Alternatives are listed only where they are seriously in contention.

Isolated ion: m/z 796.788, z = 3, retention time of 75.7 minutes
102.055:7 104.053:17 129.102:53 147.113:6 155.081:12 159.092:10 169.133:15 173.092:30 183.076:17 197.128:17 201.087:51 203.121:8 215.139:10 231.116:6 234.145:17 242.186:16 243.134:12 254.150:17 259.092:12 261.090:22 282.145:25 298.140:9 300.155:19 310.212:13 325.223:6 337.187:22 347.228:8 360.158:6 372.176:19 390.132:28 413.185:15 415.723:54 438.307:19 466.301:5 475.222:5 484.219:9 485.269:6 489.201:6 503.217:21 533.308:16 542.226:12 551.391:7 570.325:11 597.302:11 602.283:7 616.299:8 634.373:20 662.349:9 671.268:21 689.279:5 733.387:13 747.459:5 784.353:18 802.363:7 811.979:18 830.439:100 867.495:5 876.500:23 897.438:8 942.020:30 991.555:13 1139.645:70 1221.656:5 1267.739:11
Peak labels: no assignments
Top candidate: no reliable match

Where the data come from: The sample was prepared from Vibrio cholerae O1 biovar El Tor str. N16961. Sample details: material: cell lysate immunoprecipitate; genotype: wild type with empty vector control; treatment: anti-FLAG pull-down; medium: LB; time: mid-log phase. Digestion of the proteins employed trypsin. Measured on Q Exactive Plus (HCD).